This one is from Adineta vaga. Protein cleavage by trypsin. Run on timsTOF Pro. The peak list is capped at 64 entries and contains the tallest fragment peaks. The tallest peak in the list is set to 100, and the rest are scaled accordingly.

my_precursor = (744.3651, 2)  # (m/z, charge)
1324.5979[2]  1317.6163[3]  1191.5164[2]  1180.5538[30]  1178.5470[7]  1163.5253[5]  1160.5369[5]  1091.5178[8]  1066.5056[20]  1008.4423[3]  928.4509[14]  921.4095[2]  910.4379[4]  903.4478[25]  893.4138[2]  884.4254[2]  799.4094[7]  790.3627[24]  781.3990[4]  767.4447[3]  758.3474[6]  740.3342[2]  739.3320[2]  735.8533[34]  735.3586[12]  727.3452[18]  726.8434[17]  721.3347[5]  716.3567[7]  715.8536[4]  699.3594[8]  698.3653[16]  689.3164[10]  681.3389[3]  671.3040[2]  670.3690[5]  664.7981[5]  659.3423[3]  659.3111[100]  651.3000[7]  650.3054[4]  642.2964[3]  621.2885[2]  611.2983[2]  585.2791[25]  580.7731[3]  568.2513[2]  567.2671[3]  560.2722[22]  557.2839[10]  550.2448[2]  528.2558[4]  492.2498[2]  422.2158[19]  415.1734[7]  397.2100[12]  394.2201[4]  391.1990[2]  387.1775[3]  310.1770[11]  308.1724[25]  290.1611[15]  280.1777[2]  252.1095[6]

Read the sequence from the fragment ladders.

The precursor at m/z 744.3651, charge 2+, has a neutral mass of 1486.716 Da.

From the C-terminus, the y series, with water plus one proton (19.018) as its origin:
y2 310.1770: +291.1592 = a gap that could be K + Y
y3 397.2100: +87.0330 = S
y4 560.2722: +163.0622 = Y
y5 689.3164: +129.0442 = E
y6 790.3627: +101.0463 = T
y7 903.4478: +113.0851 = L/I
y8 1066.5056: +163.0578 = Y
y9 1180.5538: +114.0482 = N
y10 1317.6163: +137.0625 = H
Subtracting the last y ion from MH+: 170.11 = a gap that could be A + V, or G + L/I

Start at 1.007 (a proton) and follow the b series from the N-terminus:
b? 308.1724: +307.1651 = a gap, not read here
b? 422.2158: +114.0434 = N
b? 585.2791: +163.0633 = Y
b? 698.3653: +113.0862 = L/I
b? 799.4094: +101.0441 = T
b? 928.4509: +129.0415 = E
b? 1091.5178: +163.0669 = Y
b? 1178.5470: +87.0292 = S
(MH+ - H2O) less the final b ion: 291.17 = a gap that could be K + Y

Result: <gap 170.11>HNYLTEYS<gap 291.1592>, incomplete where a mass is shown. Read L as L or I.

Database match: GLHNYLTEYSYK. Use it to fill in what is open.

Gap 170.11 -> GL (170.106)
Gap 291.1592 -> YK (291.158)
Whole peptide: calculated 1486.709 Da, measured 1486.716.

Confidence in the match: 0.99
Peak annotations:
m/z 310.1770: y2
m/z 397.2100: y3
m/z 560.2722: y4
m/z 689.3164: y5
m/z 790.3627: y6
m/z 903.4478: y7
m/z 1066.5056: y8
m/z 1180.5538: y9
m/z 1317.6163: y10
m/z 659.3111: y10++
m/z 715.8536: y11++
m/z 308.1724: b3
m/z 422.2158: b4
m/z 585.2791: b5
m/z 698.3653: b6
m/z 799.4094: b7
m/z 928.4509: b8
m/z 1091.5178: b9
m/z 1178.5470: b10
m/z 671.3040: b11++
m/z 1163.5253: y9-NH3
m/z 650.3054: y10-H2O++
m/z 290.1611: b3-H2O
m/z 567.2671: b5-H2O
m/z 568.2513: b5-NH3
m/z 681.3389: b6-NH3
m/z 781.3990: b7-H2O
m/z 910.4379: b8-H2O
m/z 1160.5369: b10-H2O
m/z 580.7731: b10-H2O++
m/z 1324.5979: b11-NH3
m/z 280.1777: a3
m/z 394.2201: a4
m/z 557.2839: a5
m/z 670.3690: a6
m/z 735.3586: precursor-H2O++
m/z 735.8533: precursor-NH3++
m/z 252.1095: int(HN)
m/z 391.1990: int(NYL)
m/z 415.1734: int(HNY)
m/z 492.2498: int(NYLT)
m/z 528.2558: int(LHNY)